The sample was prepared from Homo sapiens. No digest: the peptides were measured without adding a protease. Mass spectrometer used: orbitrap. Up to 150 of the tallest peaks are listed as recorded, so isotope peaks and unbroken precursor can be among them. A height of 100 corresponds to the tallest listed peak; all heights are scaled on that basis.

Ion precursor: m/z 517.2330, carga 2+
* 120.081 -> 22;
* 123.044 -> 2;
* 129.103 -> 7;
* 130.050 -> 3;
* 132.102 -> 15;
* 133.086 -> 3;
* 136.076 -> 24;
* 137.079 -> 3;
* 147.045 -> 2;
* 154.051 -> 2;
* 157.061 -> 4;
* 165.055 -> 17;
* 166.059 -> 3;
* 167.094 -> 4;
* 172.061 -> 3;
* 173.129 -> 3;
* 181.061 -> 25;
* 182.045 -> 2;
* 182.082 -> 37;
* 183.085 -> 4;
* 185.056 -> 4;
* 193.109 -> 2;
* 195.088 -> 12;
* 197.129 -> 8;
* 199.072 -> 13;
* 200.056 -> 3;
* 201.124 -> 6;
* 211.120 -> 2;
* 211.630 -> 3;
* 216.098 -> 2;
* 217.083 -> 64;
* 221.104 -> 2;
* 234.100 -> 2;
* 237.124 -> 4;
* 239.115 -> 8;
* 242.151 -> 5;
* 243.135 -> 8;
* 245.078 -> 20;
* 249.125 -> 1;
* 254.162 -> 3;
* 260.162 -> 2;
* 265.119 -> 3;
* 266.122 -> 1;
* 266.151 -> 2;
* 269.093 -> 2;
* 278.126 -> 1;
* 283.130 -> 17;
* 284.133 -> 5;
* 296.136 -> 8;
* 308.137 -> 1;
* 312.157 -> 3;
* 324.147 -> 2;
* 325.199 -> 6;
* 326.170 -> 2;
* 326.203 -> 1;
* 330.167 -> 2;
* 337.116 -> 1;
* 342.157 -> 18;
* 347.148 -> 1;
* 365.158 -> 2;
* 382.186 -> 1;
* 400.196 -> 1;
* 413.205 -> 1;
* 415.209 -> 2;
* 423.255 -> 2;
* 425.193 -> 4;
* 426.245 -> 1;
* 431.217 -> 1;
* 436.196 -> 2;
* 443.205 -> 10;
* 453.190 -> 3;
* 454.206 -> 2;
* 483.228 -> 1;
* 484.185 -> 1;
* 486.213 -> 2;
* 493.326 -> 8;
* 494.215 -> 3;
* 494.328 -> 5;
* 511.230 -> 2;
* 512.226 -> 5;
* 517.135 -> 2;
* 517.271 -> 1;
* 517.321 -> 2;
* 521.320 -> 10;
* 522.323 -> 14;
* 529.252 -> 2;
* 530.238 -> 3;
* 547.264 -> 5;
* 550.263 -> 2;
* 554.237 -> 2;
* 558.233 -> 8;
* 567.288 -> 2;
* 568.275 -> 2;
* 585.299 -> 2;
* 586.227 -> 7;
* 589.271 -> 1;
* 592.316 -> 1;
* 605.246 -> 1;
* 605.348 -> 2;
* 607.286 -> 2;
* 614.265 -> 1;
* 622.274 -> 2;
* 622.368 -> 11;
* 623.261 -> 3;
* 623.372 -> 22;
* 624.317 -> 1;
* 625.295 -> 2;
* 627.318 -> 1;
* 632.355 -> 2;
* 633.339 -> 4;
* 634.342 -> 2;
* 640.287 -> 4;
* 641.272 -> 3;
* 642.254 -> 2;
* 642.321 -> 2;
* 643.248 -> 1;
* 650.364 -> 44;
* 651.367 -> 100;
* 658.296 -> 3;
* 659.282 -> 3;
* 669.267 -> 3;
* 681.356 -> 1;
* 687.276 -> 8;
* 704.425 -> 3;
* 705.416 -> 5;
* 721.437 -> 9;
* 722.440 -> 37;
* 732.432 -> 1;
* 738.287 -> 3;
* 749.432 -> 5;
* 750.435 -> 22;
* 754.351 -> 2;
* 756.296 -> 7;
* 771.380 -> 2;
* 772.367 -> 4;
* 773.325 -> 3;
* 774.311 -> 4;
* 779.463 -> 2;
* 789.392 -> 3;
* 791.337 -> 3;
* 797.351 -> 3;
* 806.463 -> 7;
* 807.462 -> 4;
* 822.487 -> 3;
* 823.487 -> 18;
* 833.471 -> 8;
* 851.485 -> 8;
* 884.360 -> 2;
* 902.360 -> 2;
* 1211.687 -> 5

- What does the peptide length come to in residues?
  Length: 9 residues.

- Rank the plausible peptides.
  {"DEFGHTSQL": 0.99}

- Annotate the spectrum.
  132.102,y1
260.162,y2
585.299,y5
642.321,y6
789.392,y7
245.078,b2
586.227,b5
687.276,b6
774.311,b7
902.360,b8
242.151,y2-H2O
243.135,y2-NH3
330.167,y3-NH3
431.217,y4-NH3
567.288,y5-H2O
568.275,y5-NH3
624.317,y6-H2O
625.295,y6-NH3
771.380,y7-H2O
772.367,y7-NH3
669.267,b6-H2O
756.296,b7-H2O
884.360,b8-H2O
217.083,a2
558.233,a5
659.282,a6
278.126,internal GHT-H2O
296.136,internal GHT
342.157,internal FGH
443.205,internal FGHT
454.206,internal HTSQ
120.081,immonium F
Probably co-isolated: RPAPVEVTY/2 at m/z 516.28, with y1 182.082, b2 254.162, y2 283.130, b3 325.199, b5 521.320, b6 650.364, b7 749.432